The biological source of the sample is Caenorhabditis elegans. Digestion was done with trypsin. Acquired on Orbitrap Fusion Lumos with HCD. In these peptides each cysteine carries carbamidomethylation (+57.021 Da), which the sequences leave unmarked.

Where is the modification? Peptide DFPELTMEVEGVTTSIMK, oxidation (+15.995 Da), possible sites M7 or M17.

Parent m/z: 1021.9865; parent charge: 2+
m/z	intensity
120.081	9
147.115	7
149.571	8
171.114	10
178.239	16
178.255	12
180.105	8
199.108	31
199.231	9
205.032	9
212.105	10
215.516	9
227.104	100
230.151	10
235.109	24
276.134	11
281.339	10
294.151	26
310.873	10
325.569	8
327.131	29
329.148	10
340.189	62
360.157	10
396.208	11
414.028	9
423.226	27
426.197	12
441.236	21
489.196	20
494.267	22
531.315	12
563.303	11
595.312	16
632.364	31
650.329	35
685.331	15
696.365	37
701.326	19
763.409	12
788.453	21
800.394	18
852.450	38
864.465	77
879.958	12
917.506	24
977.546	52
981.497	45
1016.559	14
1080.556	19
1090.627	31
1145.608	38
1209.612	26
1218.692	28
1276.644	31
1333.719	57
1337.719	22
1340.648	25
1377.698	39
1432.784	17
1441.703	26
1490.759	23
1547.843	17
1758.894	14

y6 at 696.365, y8 at 852.450 and y9 at 981.497 can be matched with the modification on M17, but not with it on M7. Site assignment: M17 (DFPELTMEVEGVTTSIM[Oxidation]K).

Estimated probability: 0.99
Interpreted peaks:
147.115 y1
294.151 y2
494.267 y4
595.312 y5
696.365 y6
852.450 y8
981.497 y9
1080.556 y10
1209.612 y11
1340.648 y12
1441.703 y13
360.157 b3
489.196 b4
230.151 y2-CH4SO
531.315 y5-CH4SO
632.364 y6-CH4SO
788.453 y8-CH4SO
1145.608 y11-CH4SO
1377.698 y13-CH4SO
685.331 b6-H2O
235.109 a2
340.189 int(PEL)
441.236 int(PELT)
701.326 int(PELTME)
120.081 imm. F